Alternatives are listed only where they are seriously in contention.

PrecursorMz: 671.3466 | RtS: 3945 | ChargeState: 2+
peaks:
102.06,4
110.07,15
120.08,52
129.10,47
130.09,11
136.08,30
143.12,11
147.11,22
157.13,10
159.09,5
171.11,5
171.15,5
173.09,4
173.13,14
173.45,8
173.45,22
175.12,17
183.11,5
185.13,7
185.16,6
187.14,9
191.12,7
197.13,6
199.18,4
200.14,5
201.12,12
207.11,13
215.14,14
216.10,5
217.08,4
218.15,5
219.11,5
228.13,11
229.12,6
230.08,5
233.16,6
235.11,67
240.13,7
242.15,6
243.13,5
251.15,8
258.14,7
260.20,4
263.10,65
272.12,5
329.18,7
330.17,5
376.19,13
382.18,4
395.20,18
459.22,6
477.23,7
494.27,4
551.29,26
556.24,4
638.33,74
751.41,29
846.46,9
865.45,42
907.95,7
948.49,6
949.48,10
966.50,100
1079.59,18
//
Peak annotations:
966.50	y9
638.33	y6
235.11	a2
263.10	b2
120.08	imm. F
865.45	y8
136.08	imm. Y
751.41	y7
551.29	y5
1079.59	y10
395.20	y3
175.12	y1
173.13	internal-LS-CO
215.14	internal-IT
376.19	b3
201.12	internal-LS
228.13	internal-NL
949.48	y9-NH3
187.14	internal-IT-CO
329.18	internal-ITN
240.13	internal-LSG-H2O
258.14	internal-LSG
477.23	b4
948.49	y9-H2O
459.22	b4-H2O
197.13	internal-IT-H2O
216.10	internal-TN
200.14	internal-NL-CO
183.11	internal-LS-H2O
494.27	y4
Top candidate: DFITNLSGVGYR (secure, 99%)
Mods: none
Molecular formula: C60H92N16O19
Monoisotopic mass: 1340.6725 Da
Precursor error: +4.6 ppm
Share of listed intensity explained: 70%
Bonds covered: 9 of 11
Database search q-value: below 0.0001
Measured neutral mass: 1340.679 Da
Order not shown by the fragments: D1-F2, G10-Y11

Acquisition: Species listed for the study: Sulfurospirillum multivorans and Sulfurospirillum cavolei NBRC 109482. Conditions of this sample: material: cells; extract: crude extract, short SDS gel cleanup. Proteolysis was carried out with trypsin. Instrument and fragmentation method: Orbitrap Fusion, HCD.